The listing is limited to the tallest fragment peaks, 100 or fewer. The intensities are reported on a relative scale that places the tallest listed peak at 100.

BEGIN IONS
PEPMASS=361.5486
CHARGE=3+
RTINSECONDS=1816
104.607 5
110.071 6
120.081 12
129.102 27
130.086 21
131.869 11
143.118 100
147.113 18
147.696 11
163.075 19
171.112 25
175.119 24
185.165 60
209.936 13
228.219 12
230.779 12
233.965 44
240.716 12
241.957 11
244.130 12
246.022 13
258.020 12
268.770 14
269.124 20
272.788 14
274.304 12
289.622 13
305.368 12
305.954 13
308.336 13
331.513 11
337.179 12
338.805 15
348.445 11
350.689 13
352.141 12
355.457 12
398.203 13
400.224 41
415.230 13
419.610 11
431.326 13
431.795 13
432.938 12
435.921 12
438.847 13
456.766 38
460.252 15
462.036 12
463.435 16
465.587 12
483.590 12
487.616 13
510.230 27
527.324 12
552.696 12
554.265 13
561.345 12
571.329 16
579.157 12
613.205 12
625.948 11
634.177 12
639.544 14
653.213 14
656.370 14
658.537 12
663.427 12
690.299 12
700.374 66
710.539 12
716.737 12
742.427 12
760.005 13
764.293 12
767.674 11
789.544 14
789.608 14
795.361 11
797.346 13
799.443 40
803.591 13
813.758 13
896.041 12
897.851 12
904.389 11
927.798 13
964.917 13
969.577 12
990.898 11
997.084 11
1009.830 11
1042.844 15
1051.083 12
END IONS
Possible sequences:
* AVLVERPGNK (0.99)
Elemental formula: C47H83N15O14
Calculated mass: 1081.6244 Da
Bonds covered: 6 of 9
Observed mass: 1081.624 Da
Assignments: 129.102 [y1-H2O]; 130.086 [y1-NH3]; 143.118 [a2]; 147.113 [y1]; 171.112 [b2]; 244.130 [y2-NH3]; 269.124 [int. PGN]; 350.689 [y6²⁺]; 398.203 [y4-NH3]; 400.224 [y7²⁺]; 415.230 [y4]; 456.766 [y8²⁺]; 460.252 [b9-NH3²⁺]; 571.329 [y5]; 700.374 [y6]; 799.443 [y7]

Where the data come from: The sample was sourced from Chlamydomonas reinhardtii. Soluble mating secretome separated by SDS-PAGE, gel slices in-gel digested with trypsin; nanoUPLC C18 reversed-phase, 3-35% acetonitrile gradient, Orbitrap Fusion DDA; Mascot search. Digestion enzyme: trypsin. MS used: Orbitrap Fusion.